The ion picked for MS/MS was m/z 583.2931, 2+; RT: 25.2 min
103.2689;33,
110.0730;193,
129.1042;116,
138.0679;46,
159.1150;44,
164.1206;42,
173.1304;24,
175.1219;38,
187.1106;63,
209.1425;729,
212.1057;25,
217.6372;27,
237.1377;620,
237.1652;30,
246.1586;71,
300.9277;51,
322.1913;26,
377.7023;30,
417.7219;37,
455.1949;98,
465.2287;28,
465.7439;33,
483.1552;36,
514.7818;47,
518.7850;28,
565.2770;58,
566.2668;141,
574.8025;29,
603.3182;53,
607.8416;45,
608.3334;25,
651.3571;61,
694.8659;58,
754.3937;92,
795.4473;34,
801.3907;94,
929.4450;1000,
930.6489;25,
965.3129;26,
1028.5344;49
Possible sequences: {"HVPNDEVEAR": "90%"}
Chemical formula: C48H76N16O18
Error: +16.5 ppm
Explained intensity: 64%
Backbone bonds with an ion: 4 of 9
Protein match: ABC transporter ATP-binding protein (KII88_08365, A0AB35G127)
Species: Leuconostoc gelidum
Annotated peaks: immonium H at 110.0730; y1 at 175.1219; a2 at 209.1425; int PN at 212.1057; b2 at 237.1377; y2 at 246.1586; y8^2+ at 465.2287; y5 at 603.3182; y8 at 929.4450

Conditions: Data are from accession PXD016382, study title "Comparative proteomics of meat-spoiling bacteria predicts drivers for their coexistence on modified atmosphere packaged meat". Sample details: material: bacterial cells; medium: meat simulation medium; time: exponential growth phase. Peptides were produced with trypsin as the protease. Acquisition: HCD on Q Exactive HF-X.